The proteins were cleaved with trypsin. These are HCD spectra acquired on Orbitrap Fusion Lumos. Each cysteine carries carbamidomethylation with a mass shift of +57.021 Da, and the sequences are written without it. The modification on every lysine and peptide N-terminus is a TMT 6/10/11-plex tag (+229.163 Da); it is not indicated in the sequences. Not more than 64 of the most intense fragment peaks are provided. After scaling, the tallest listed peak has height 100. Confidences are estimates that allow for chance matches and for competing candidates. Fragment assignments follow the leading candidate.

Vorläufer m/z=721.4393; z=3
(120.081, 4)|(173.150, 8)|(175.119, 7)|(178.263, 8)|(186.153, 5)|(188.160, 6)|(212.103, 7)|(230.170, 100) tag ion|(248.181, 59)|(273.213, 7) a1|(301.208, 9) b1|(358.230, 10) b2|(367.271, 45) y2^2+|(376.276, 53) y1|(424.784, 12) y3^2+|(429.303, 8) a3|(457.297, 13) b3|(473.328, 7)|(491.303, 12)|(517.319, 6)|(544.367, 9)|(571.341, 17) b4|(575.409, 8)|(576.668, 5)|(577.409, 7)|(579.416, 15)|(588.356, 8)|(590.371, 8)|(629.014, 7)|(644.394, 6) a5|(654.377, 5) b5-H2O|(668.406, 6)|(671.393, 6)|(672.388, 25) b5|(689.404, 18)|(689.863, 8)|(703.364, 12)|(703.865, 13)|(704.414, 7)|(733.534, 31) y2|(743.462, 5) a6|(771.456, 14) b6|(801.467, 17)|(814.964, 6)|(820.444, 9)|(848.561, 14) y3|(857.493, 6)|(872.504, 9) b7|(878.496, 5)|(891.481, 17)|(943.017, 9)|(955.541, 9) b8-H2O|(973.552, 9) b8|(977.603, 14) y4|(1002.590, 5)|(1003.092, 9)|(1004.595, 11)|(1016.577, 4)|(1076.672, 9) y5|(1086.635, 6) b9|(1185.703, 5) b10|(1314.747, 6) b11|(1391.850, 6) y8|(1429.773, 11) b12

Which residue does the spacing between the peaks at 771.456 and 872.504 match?
Measured gap 101.048 versus residue mass 101.048: a match to threonine (T).

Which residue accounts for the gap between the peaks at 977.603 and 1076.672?
The gap equals 99.069 and corresponds to valine (V), which has a residue mass of 99.068.

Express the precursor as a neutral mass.
2161.296 Da, found by subtracting 1.00728 from the m/z and multiplying the difference by 3.

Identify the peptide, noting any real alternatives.
AGVNTVTTLVEN(+0.98)KK
Probability correct: 0.99

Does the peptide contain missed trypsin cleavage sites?
No cut occurred after K13, so the count is 1.

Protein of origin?
60S ribosomal protein L7a (LOC100767038, A0A9J7H8C3), residues 161 to 174 (other genes whose proteins hold it: 14).

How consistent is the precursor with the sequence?
The m/z should be 721.4382 in theory, so the error is +1.6 ppm.

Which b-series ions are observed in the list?
b1, b2, b3, b4, b5, b6, b7, b8, b9, b10, b11 and b12.